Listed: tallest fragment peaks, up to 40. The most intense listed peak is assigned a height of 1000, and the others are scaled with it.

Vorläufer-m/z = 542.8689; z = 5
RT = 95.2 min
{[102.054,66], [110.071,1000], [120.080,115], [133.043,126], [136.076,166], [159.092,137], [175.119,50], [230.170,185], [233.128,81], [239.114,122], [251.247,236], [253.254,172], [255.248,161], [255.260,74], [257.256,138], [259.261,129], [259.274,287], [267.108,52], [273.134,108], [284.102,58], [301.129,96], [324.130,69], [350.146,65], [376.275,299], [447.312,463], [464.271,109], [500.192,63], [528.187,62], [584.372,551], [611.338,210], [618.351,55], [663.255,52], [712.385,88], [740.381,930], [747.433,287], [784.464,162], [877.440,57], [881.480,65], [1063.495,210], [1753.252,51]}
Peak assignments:
376.275,y1
447.312,y2
584.372,y3
747.433,y4
464.271,b2
611.338,b3
740.381,b4
877.440,b5
1063.495,b7
712.385,a4
239.114,int. TH
267.108,int. EH
273.134,int. HY-CO
301.129,int. HY
324.130,int. HEG
528.187,int. C(cam)ETH
102.054,immonium E
110.071,immonium H
120.080,immonium F
133.043,immonium C(cam)
136.076,immonium Y
230.170,cleaved tag
Potential peptides:
#1 (tmt)-SFFEHEGLPYC(cam)ETHYHAK(tmt) (prob. 99%)
Chemical formula: C119[13C]8H178N28[15N]2O34S
Cleavages seen: 9 of 17
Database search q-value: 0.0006
Precursor neutral mass: 2709.308 Da

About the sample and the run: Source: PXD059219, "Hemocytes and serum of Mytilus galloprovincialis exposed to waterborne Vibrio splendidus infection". Taxon: Mytilus galloprovincialis. The sample: run type: fraction series; material: hemocytes; tmt mix: 5 control and 5 Vibrio splendidus infected pools; fraction: high pH fraction 5. The peptides result from digestion with trypsin. The mass spectrometer was LTQ Orbitrap Elite.